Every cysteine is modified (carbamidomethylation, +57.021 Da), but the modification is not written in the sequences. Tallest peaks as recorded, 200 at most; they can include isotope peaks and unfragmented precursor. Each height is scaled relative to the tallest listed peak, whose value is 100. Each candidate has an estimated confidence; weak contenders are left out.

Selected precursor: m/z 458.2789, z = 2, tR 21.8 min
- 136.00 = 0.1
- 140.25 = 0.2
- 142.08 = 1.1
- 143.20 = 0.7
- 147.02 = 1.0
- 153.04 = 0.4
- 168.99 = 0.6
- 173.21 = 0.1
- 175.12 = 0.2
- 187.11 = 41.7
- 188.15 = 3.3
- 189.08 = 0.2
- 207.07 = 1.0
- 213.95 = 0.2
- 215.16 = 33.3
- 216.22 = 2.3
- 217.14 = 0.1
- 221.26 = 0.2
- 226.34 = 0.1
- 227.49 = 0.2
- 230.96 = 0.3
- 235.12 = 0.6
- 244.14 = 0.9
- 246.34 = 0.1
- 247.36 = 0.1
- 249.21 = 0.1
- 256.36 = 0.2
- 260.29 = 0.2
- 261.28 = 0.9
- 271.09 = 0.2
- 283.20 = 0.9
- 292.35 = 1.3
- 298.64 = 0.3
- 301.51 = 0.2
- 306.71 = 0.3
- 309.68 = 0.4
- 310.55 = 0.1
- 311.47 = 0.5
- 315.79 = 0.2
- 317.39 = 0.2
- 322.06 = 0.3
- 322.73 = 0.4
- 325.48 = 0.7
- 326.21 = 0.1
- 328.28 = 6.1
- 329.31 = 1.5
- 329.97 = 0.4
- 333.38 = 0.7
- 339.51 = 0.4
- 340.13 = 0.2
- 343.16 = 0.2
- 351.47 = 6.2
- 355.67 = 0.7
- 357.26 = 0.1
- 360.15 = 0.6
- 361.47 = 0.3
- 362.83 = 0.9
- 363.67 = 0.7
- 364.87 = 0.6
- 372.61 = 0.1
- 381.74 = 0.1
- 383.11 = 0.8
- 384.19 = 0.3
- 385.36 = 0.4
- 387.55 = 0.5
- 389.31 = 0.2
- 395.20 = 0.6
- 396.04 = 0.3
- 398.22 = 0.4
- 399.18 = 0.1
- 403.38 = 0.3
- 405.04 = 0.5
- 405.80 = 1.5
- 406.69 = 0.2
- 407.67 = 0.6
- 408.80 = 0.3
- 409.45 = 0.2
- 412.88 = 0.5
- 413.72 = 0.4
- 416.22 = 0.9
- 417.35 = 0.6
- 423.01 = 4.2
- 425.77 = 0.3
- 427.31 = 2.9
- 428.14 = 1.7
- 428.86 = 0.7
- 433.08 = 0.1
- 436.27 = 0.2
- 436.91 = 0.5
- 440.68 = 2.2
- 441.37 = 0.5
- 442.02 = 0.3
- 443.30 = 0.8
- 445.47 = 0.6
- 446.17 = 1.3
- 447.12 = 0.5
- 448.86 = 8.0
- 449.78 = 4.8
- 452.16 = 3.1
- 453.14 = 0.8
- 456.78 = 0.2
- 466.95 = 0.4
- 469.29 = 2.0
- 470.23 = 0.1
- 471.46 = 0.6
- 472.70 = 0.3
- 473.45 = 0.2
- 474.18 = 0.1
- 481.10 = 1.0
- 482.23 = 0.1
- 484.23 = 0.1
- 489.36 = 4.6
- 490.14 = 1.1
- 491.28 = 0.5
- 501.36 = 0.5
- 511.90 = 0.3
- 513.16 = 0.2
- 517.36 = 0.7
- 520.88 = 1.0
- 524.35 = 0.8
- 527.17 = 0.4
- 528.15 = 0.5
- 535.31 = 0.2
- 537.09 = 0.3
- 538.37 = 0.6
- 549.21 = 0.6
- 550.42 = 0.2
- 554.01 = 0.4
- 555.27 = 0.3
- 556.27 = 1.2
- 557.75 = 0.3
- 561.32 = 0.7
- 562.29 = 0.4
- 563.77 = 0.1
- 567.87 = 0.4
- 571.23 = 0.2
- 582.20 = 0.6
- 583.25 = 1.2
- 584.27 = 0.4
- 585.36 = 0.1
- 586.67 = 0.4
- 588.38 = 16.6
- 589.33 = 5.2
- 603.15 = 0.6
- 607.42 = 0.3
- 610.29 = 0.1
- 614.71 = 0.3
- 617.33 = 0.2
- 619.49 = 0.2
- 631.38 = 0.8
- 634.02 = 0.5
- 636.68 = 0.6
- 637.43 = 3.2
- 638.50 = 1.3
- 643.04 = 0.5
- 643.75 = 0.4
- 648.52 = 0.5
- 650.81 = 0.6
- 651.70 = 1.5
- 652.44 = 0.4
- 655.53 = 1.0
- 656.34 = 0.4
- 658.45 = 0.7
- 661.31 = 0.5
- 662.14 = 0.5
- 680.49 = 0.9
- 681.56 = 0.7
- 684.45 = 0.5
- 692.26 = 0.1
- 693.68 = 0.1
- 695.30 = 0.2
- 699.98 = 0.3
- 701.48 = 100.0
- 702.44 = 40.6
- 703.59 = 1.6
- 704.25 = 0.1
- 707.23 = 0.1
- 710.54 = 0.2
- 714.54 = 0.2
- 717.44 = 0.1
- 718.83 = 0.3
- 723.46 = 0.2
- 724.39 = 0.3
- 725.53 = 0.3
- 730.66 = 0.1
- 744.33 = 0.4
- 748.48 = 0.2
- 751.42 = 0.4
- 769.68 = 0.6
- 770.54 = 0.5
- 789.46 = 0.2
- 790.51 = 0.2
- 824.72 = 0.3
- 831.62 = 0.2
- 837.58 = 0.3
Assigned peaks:
y4 489.36
y5 588.38
y6 701.48
y6 2+ 351.47
b2 215.16
b3 328.28
b4 427.31
b6-H2O 637.43
a2 187.11
y5 M+1 589.33
b6-H2O M+1 638.50
y6 M+1 702.44
Peptide call: TIIVEVNK
How sure: very strong, 99%
Next best: -
PTMs: none | Calculated monoisotopic mass: 914.5437 Da | Precursor mass error: -0.5 ppm | Explained intensity: 71% | Bond coverage: 3 of 7 | Observed mass: 914.543 Da | Order taken from the database: T1-I2, E5-K8

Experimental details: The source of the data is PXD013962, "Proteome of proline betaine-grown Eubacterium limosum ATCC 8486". Origin (species): Eubacterium limosum. Conditions of this sample: strain: ATCC 8486; material: cells; medium: defined medium with 50 mM proline betaine; treatment: growth substrate proline betaine. Protease for the digest: trypsin. The instrument in this experiment was Orbitrap Fusion. MS2 resolution: low (0.5 m/z tolerance).